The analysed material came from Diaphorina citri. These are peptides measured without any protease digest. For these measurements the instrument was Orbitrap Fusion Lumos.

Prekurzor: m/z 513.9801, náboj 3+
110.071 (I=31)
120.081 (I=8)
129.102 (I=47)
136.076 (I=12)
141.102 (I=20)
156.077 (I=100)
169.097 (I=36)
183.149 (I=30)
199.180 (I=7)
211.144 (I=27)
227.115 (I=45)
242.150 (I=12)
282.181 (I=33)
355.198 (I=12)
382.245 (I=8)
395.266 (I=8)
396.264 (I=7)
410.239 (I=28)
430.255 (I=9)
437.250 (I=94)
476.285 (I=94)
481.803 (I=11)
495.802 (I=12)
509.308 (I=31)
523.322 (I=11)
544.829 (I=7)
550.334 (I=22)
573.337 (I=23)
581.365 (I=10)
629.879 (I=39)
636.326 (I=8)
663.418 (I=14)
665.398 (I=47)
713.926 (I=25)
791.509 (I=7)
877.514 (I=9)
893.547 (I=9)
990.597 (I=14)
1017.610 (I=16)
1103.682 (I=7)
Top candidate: LPALGAPEKLIPIAH
How sure: confident, 99%
Other contenders: -
Modified residues: none
Explained intensity: 89%
Cleavages seen: 12 of 14
Precursor neutral mass: 1538.918 Da
Order not shown by the fragments: P7-E8, P12-I13
Peaks accounted for:
110.07: imm(H)
141.10: int PA-CO
156.08: y1
169.10: int PA
183.15: a2
211.14: b2
227.12: y2
242.15: int ALG
282.18: b3
355.20: int PEK
395.27: b4
396.26: y7(2+)
410.24: int PALGA
430.26: b9-H2O(2+)
437.25: y4
476.29: y14(3+)
495.80: b10(2+)
509.31: y9(2+)
523.32: b6
544.83: y10(2+)
550.33: y5
573.34: y11(2+)
581.37: int PEKLI
629.88: y12(2+)
663.42: y6
665.40: y13(2+)
713.93: y14(2+)
791.51: y7
877.51: b9
990.60: b10
1017.61: y9
1103.68: b11